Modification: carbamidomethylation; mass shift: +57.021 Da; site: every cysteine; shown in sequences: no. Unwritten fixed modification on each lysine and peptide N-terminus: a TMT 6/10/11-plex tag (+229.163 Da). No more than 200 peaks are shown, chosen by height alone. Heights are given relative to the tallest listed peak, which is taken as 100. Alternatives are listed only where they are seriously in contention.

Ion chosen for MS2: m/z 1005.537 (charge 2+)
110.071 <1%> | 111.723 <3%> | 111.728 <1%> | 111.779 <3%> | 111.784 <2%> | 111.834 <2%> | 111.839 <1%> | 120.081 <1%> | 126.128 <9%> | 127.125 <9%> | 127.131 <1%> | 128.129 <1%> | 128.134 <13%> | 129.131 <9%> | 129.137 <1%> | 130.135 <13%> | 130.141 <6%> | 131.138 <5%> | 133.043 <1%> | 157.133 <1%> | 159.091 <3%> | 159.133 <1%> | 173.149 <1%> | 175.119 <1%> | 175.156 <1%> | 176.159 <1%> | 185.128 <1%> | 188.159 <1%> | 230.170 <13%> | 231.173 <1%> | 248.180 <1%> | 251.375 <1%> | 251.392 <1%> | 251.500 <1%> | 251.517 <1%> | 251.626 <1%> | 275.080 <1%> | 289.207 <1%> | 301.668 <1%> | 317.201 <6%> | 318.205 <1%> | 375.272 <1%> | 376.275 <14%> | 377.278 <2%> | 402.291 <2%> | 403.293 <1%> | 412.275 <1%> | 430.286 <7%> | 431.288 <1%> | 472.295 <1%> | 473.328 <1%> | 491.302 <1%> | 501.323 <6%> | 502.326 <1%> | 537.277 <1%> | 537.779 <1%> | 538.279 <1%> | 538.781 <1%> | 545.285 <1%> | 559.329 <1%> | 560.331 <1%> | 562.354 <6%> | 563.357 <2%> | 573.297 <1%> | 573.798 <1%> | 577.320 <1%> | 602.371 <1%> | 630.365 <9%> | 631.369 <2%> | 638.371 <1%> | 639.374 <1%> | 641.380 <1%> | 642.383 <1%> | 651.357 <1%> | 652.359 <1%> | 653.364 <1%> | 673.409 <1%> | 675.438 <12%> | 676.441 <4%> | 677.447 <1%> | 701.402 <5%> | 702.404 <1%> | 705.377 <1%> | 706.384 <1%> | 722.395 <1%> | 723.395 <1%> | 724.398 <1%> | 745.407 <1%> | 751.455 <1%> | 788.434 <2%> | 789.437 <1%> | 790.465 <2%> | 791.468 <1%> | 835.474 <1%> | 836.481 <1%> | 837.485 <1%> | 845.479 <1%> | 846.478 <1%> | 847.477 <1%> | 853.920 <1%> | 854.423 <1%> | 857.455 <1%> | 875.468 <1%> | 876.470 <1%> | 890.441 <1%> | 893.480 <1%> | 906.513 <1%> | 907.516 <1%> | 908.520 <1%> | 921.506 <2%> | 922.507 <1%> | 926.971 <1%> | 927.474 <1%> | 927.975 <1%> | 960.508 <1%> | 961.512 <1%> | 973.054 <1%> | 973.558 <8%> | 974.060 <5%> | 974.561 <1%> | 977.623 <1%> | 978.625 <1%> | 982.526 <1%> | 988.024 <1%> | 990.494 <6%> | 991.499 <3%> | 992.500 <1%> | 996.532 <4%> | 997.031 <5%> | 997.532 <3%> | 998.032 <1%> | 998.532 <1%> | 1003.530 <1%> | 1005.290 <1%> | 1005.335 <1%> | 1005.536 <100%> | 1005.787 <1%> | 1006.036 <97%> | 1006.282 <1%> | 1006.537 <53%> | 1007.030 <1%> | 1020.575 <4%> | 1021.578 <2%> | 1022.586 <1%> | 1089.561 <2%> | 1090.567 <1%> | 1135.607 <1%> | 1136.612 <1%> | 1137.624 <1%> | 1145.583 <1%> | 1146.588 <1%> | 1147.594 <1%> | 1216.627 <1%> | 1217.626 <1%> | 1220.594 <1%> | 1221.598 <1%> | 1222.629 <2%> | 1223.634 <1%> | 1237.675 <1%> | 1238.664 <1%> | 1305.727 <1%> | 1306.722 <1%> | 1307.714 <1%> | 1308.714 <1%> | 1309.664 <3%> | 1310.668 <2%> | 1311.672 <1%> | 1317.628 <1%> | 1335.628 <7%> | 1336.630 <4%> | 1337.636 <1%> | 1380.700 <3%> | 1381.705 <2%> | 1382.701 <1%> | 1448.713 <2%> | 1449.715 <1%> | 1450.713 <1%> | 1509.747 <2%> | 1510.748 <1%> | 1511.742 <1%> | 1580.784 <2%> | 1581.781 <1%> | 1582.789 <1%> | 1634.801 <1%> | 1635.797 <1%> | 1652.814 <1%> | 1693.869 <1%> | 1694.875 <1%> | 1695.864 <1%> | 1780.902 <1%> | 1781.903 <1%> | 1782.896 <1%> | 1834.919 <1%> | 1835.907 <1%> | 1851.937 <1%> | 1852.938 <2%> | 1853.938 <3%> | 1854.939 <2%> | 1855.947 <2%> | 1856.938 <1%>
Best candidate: SLAEASSDVMDLWK
Match confidence: secure
Modifications: only the fixed ones
Chemical formula: C83[13C]8H146N18[15N]2O28S
Theoretical neutral mass: 2009.0545 Da
Explained intensity: 86%
Bonds covered: 13 of 13
Precursor neutral mass: 2009.059 Da
Residues the ladder does not order: none
Identified fragments:
y1	376.275
y2	562.354
y3	675.438
y4	790.465
y5	921.506
y6	1020.575
y7	1135.607
y8	1222.629
y9	1309.664
y10	1380.700
y11	1509.747
y12	1580.784
y13	1693.869
b1	317.201
b2	430.286
b3	501.323
b4	630.365
b5	701.402
b6	788.434
b7	875.468
b8	990.494
b9	1089.561
b10	1220.594
b11	1335.628
b12	1448.713
b13	1634.801
b2-H2O	412.275
b7-H2O	857.455
b11-H2O	1317.628
a1	289.207
a2	402.291
a3	473.328
a4	602.371
a5	673.409
a7	847.477
prec-H2O^2	996.532
prec^2	1005.536
internal-LA-CO	157.133
internal-LA	185.128
imm W	159.091
cleaved tag	230.170
reporter	126.128
reporter	127.125
reporter	127.131
reporter	128.129
reporter	128.134
reporter	129.131
reporter	129.137
reporter	130.135
reporter	130.141
reporter	131.138
cleaved tag 13C	231.173
b1 13C	318.205
y1 13C	377.278
a2 13C	403.293
b2 13C	431.288
b3 13C	502.326
y2 13C	563.357
b4 13C	631.369
y3 13C	676.441
y3 13C2	677.447
b5 13C	702.404
b6 13C	789.437
y4 13C	791.468
b7 13C	876.470
y5 13C	922.507
b8 13C	991.499
b8 13C2	992.500
prec-H2O^2 13C	997.031
prec-H2O^2 13C2	997.532
prec-H2O^2 13C3	998.032
prec^2 13C	1006.036
prec^2 13C2	1006.537
prec^2 13C3	1007.030
y6 13C	1021.578
y6 13C2	1022.586
b9 13C	1090.567
y7 13C	1136.612
y7 13C2	1137.624
b10 13C	1221.598
y8 13C	1223.634
y9 13C	1310.668
y9 13C2	1311.672
b11 13C	1336.630
b11 13C2	1337.636
y10 13C	1381.705
y10 13C2	1382.701
b12 13C	1449.715
b12 13C2	1450.713
y11 13C	1510.748
y11 13C2	1511.742
y12 13C	1581.781
y12 13C2	1582.789
b13 13C	1635.797
y13 13C	1694.875
y13 13C2	1695.864

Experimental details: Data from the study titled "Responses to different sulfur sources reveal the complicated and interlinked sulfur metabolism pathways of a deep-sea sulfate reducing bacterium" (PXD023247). This sample is of Oceanidesulfovibrio marinus origin. The sample: run type: fraction series; strain: CS1; material: cells. Proteolysis was carried out with trypsin. Instrument: Q Exactive Plus (fragmentation by HCD).